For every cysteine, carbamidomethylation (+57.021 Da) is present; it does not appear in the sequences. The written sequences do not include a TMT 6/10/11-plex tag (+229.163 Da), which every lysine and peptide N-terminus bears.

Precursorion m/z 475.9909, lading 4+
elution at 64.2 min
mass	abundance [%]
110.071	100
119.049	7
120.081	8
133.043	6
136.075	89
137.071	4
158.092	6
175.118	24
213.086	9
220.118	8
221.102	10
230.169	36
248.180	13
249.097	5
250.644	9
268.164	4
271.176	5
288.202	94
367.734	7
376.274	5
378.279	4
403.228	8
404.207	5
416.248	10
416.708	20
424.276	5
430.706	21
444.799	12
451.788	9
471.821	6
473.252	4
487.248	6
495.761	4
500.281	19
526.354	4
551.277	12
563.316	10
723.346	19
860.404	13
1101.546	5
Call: WFCHIQHYPDIR (almost certain, 99%)
Mods: only the fixed ones | Molecular formula: C86[13C]4H126N23[15N]O20S | Bonds covered: 10 of 11 | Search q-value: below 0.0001 | Source protein: Eukaryotic translation elongation factor 1 epsilon-1 (Eef1e1, Q9D1M4) | Measured neutral mass: 1899.934 Da
Identified fragments: 110.071 [imm. H], 288.202 [y2+], 136.075 [imm. Y], 230.169 [tag ion], 175.118 [y1+], 430.706 [b4++], 723.346 [b3+], 500.281 [y4+], 860.404 [b4+], 551.277 [b6++], 563.316 [b2+], 416.248 [b1+], 213.086 [int PD], 250.644 [y4++], 403.228 [y3+], 120.081 [imm. F], 158.092 [y1-NH3+], 487.248 [b5++], 133.043 [imm. C(cam)], 271.176 [y2-NH3+], 1101.546 [b6+]

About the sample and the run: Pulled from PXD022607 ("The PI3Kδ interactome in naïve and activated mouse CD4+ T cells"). Species of origin: Mus musculus. Sample details: material: CD4+ T cell blasts; extract: streptavidin affinity purification; mixed: p110δ-AviTag vs control pull-down, unstimulated vs TCR-stimulated. Cleavage enzyme: trypsin. MS/MS on Q Exactive Plus, fragmentation by HCD.